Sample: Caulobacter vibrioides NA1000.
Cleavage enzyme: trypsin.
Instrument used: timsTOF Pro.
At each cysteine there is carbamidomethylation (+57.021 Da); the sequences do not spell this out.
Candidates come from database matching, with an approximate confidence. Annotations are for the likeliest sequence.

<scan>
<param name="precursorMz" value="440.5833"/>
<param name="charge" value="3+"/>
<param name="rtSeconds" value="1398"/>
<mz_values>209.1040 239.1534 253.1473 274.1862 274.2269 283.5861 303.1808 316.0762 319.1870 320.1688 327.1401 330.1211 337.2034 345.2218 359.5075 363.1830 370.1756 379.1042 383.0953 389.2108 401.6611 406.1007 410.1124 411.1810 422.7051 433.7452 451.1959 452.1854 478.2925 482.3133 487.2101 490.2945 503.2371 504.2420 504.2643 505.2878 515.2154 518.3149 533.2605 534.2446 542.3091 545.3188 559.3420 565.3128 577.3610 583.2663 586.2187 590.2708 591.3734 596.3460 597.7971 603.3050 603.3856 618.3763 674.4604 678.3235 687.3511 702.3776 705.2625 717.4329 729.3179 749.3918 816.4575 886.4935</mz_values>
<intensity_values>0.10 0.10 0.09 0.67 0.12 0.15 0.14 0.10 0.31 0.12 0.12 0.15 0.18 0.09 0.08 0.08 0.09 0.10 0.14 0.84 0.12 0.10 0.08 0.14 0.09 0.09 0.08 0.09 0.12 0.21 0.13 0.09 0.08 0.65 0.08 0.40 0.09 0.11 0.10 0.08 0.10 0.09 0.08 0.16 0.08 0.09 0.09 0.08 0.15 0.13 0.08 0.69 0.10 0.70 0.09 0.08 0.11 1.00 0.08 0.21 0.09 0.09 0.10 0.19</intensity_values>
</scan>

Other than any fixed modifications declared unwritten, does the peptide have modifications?
None to report.

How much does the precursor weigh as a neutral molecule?
The calculation (m/z − 1.00728) × 3 returns 1318.728 Da.

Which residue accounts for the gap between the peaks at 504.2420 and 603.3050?
Between the peaks lies a gap of 99.0630, matching valine (V), for which the residue mass is 99.0684.

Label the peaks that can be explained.
209.1040 is internal AH | 253.1473 is b5++ | 274.1862 is y2 | 319.1870 is b3-H2O | 320.1688 is b3-NH3 | 337.2034 is b3 | 389.2108 is y3 | 487.2101 is y4-NH3 | 504.2420 is y4 | 505.2878 is b5 | 603.3050 is y5 | 618.3763 is b6 | 702.3776 is y6 | 717.4329 is b7 | 886.4935 is y8

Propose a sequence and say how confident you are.
KAHPALVVDDVR
Certainty: 99%